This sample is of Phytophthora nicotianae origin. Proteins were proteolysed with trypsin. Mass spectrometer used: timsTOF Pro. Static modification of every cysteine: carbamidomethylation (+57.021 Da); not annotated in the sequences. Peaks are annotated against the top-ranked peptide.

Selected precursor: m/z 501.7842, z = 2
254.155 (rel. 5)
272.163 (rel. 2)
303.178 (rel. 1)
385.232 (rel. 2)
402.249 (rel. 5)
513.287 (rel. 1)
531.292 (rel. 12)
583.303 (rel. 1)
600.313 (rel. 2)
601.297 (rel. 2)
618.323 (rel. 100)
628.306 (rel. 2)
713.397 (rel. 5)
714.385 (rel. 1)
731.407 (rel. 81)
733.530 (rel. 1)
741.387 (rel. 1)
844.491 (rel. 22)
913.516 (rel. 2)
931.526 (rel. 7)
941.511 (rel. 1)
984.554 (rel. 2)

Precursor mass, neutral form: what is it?
Taking the proton mass 1.00728 off the m/z and then multiplying by 2 gives 1001.554 Da.

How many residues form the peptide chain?
Length: 9 residues.

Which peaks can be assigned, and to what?
303.178 [y2] | 402.249 [y3] | 531.292 [y4] | 618.323 [y5] | 731.407 [y6] | 844.491 [y7] | 931.526 [y8] | 272.163 [b3] | 513.287 [y4-18] | 600.313 [y5-18] | 601.297 [y5-17] | 713.397 [y6-18] | 714.385 [y6-17] | 913.516 [y8-18] | 254.155 [b3-18]

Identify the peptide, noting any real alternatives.
1) ASLLSEVQR - secure, 99%

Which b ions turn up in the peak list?
b3.

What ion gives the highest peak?
Peak m/z 618.323 -> y5: the last 5 residues (SEVQR), charge 1+.